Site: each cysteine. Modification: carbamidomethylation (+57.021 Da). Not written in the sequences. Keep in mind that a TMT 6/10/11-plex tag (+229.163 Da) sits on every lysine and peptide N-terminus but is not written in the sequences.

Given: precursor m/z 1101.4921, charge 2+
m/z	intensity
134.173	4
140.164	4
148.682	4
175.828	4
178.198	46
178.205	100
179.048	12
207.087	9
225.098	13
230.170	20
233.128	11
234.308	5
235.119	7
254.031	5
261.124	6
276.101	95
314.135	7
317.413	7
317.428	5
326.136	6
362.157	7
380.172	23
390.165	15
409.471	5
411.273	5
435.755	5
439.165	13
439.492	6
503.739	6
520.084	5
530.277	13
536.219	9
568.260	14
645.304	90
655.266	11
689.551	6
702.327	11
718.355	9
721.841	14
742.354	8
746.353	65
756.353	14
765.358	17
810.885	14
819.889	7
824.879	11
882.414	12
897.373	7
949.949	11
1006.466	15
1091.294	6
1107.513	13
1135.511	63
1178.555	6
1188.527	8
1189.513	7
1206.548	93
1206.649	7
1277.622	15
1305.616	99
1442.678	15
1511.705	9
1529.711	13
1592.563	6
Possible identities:
#1 GNEDTPYEAVHSHPYPC, confident, 99%
Mods: only the fixed ones
Formula: C93[13C]4H137N24[15N]O32S
Calculated mass: 2200.9687 Da
Mass error: +0.4 ppm
Share of listed intensity explained: 71%
Source protein: 3 beta-hydroxysteroid dehydrogenase type 7 (Hsd3b7, Q9EQC1)
Peptide ends: one end was not made by the enzyme
Fragment annotation: b10+ = 1305.616, y2+ = 276.101, b9+ = 1206.548, b4+ = 645.304, b5+ = 746.353, b8+ = 1135.511, cleaved tag = 230.170, b12++ = 765.358, b11+ = 1442.678, int(PYE) = 390.165, b7+ = 1006.466, a10+ = 1277.622, b12-H2O++ = 756.353, b11++ = 721.841, y3+ = 439.165, a8+ = 1107.513, b12+ = 1529.711, b3+ = 530.277, int(HS) = 225.098, b14++ = 882.414, y1+ = 179.048, int(PY-CO) = 233.128, b13-H2O++ = 824.879, y4+ = 536.219, int(HS-H2O) = 207.087, a5+ = 718.355, b12-H2O+ = 1511.705, b9-H2O+ = 1188.527, y7+ = 897.373, int(HSH) = 362.157, int(DTP) = 314.135, b9-NH3+ = 1189.513, int(HP) = 235.119, int(PY) = 261.124, a9+ = 1178.555

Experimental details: Organism: Mus musculus. Experimental condition: run type: fraction series; material: liver; genotype: Hlcs floxed; time: 24 h fasted; tmt mix: eGFP-injected control and iCre-injected Hlcs liver knockout; fraction: 4. Proteins were cut into peptides with trypsin. Measured on Orbitrap Fusion Lumos (HCD).